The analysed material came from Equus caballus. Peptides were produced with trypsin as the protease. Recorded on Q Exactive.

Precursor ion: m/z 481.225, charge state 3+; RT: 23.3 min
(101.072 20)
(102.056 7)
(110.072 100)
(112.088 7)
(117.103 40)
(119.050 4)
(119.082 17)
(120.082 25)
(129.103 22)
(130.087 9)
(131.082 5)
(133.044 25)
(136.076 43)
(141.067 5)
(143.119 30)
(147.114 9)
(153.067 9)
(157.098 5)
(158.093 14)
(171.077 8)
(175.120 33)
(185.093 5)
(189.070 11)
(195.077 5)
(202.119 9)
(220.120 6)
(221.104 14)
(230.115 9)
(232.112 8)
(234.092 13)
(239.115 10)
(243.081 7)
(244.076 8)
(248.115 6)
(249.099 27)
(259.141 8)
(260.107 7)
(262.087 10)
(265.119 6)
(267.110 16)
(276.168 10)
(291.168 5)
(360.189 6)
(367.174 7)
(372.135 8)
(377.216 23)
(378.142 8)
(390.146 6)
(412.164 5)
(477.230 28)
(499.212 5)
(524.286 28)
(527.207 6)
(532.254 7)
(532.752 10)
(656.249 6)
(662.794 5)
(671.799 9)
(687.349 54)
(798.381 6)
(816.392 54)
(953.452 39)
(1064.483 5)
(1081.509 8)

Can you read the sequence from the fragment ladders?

The precursor appears at m/z 481.225 with charge 3+; its neutral mass is 1440.653 Da.

The y series goes from the C-terminus, and its starting value is water plus a proton (19.018):
y1 175.120: +156.102 = R
y2 276.168: +101.048 = T
y3 377.216: +101.048 = T
y4 524.286: +147.070 = F
y5 687.349: +163.063 = Y
y6 816.392: +129.043 = E
y7 953.452: +137.060 = H
y8 1081.509: +128.057 = Q
What is left from the last y ion to MH+: 360.15 = an unassigned stretch

These singly charged ions give only part of the sequence: [gap 360.15]QHEYFTTR.

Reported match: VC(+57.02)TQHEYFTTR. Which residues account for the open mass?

- VC(+57.02)T: calculated 360.147, observed 360.15
Calculated mass 1440.646 Da; observed 1440.653 Da.

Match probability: 99%
Annotated peaks:
m/z 110.072: immonium H
m/z 816.392: y6
m/z 687.349: y5
m/z 136.076: immonium Y
m/z 953.452: y7
m/z 175.120: y1
m/z 477.230: y7(2+)
m/z 524.286: y4
m/z 249.099: internal HE-18
m/z 120.082: immonium F
m/z 133.044: immonium C(cam)
m/z 377.216: y3
m/z 101.072: immonium Q
m/z 267.110: internal HE
m/z 158.093: y1-17
m/z 234.092: internal C(+57.02)T-28
m/z 262.087: internal C(+57.02)T
m/z 276.168: y2
m/z 239.115: internal HE-28
m/z 202.119: internal TQ-28
m/z 230.115: internal TQ
m/z 671.799: y10(2+)
m/z 259.141: y2-17
m/z 372.135: internal C(+57.02)TQ-18
m/z 232.112: a2
m/z 244.076: internal C(+57.02)T-18
m/z 1081.509: y8
m/z 260.107: b2
m/z 367.174: internal TQH
m/z 102.056: immonium E
m/z 112.088: immonium R-17
m/z 532.254: y8-18(2+)
m/z 360.189: y3-17
m/z 798.381: y6-18
m/z 390.146: internal C(+57.02)TQ
m/z 527.207: internal C(+57.02)TQH
m/z 1064.483: y8-17
m/z 662.794: y10-18(2+)